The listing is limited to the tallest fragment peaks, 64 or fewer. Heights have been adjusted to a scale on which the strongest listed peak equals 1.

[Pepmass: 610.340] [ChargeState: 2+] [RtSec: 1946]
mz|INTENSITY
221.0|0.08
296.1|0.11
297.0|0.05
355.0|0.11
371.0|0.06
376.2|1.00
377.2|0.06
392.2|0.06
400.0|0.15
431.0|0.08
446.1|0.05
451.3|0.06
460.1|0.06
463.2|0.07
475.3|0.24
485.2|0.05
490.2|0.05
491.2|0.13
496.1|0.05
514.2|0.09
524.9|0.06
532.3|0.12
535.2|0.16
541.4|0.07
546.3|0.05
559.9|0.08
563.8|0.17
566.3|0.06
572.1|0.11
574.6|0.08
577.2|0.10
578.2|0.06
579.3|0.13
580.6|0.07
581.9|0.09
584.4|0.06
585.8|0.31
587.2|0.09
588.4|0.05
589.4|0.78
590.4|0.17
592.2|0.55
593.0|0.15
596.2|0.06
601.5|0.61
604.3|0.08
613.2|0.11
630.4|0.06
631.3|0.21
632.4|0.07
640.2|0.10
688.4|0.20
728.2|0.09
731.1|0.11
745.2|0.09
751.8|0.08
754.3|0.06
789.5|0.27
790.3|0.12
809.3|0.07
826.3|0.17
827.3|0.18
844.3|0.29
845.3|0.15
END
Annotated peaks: y1 +K(+229.16) 376.2; y2 +V 475.3; y3 +N 589.4; y4 +V 688.4; y5 +T 789.5; y8(2+) +AEE 559.9; b4 431.0; b5 +T 532.3; b6 +V 631.3; b7 +N 745.2; b8 +V 844.3; b5-18 514.2; b6-18 613.2; b7-17 728.2; b8-18 826.3; b8-17 827.3; precursor-18(2+) 601.5; y1 iso1 377.2; y3 iso1 590.4; b6 iso1 632.4; y5 iso1 790.3; b8 iso1 845.3
Possible identities: {"TAEETVNVK(+229.16)": "99%"}
Chemical formula: C49[13C]4H91N12[15N]O19
Intensity explained: 55%
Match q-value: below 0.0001
Protein's organism: Homo sapiens
Order not fixed by the main ion series: A2-E4

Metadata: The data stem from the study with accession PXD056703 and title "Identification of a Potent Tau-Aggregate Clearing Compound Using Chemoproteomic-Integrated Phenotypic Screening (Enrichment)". Organism(s): Homo sapiens. Experimental condition: strain: SH-SY5Y; material: cell lysate; extract: streptavidin enrichment of probe-labelled proteins. Digested with trypsin. The measurements used Orbitrap Fusion Lumos as the mass spectrometer and CID for fragmentation. Fragments were measured at unit resolution, so match them within 0.5 m/z.